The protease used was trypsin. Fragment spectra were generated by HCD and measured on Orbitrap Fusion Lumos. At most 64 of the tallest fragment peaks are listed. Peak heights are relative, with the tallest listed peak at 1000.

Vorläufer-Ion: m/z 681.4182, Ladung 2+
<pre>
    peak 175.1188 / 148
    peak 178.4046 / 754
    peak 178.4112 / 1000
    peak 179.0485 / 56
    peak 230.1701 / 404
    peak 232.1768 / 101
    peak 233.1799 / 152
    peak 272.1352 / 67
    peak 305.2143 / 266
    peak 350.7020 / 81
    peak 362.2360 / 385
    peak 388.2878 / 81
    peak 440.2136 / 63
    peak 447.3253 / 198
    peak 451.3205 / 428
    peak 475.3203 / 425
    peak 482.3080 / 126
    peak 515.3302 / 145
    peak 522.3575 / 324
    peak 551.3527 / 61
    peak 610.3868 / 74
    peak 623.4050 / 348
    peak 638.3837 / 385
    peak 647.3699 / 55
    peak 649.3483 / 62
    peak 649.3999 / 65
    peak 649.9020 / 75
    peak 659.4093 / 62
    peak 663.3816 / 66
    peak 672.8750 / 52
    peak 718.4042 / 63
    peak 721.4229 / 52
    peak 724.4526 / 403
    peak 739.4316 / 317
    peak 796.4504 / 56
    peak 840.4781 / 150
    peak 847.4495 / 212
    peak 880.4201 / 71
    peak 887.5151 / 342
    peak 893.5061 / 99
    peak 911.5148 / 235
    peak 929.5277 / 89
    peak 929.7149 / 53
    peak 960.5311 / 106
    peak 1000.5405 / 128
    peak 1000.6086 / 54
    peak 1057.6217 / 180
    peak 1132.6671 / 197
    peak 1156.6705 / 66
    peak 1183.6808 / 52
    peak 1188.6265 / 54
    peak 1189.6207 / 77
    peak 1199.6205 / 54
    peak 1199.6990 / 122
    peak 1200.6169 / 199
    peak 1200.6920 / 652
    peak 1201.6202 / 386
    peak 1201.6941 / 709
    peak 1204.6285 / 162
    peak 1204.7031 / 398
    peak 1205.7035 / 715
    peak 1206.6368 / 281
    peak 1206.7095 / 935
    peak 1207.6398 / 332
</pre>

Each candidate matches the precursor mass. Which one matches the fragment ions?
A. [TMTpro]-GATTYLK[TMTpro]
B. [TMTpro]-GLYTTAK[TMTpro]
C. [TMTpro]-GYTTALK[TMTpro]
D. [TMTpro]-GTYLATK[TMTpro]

The answer is B, [TMTpro]-GLYTTAK[TMTpro].

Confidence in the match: secure
Peak assignments:
- 305.2143: intact tag
- 362.2360: b1
- 447.3253: a2
- 451.3205: y1
- 475.3203: b2
- 522.3575: y2
- 610.3868: a3
- 623.4050: y3
- 638.3837: b3
- 721.4229: b4-H2O
- 724.4526: y4
- 739.4316: b4
- 840.4781: b5
- 887.5151: y5
- 893.5061: b6-H2O
- 911.5148: b6
- 1000.6086: y6